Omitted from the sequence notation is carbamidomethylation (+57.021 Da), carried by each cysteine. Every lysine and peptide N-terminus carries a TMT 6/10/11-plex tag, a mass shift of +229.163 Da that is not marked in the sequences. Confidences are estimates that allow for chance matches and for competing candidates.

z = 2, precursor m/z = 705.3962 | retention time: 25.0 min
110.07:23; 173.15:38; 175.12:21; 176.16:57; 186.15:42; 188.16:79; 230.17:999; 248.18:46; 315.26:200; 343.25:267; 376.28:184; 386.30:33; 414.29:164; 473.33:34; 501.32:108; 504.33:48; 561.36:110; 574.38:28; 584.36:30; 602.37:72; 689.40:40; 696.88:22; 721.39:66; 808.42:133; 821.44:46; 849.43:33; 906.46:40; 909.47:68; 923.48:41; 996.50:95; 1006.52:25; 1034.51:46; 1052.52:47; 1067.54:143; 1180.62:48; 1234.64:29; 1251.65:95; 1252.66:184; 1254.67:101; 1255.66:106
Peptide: LASTSCGQK
Probability: 99%
Mods: only the fixed ones; Monoisotopic mass: 1408.7750 Da; Precursor mass error: +2.0 ppm; Share of listed intensity explained: 76%; Protein match: Transforming acidic coiled-coil-containing protein 1 (TACC1, O75410); Protein positions: 509-517; Precursor neutral mass: 1408.778 Da; Order taken from the database: none
Identified fragments:
* 230.17 = whole tag
* 315.26 = a1
* 343.25 = b1
* 376.28 = y1
* 386.30 = a2
* 414.29 = b2
* 473.33 = a3
* 501.32 = b3
* 504.33 = y2
* 561.36 = y3
* 574.38 = a4
* 584.36 = b4-H2O
* 602.37 = b4
* 689.40 = b5
* 696.88 = precursor-NH3^2
* 721.39 = y4
* 808.42 = y5
* 821.44 = a6
* 849.43 = b6
* 906.46 = b7
* 909.47 = y6
* 996.50 = y7
* 1006.52 = a8
* 1034.51 = b8
* 1067.54 = y8

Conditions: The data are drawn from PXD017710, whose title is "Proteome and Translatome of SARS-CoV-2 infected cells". Source species: Homo sapiens. The sample: run type: fraction series; material: cells; fraction: 5. Digestion was done with trypsin. Instrument: Q Exactive HF (fragmentation by HCD).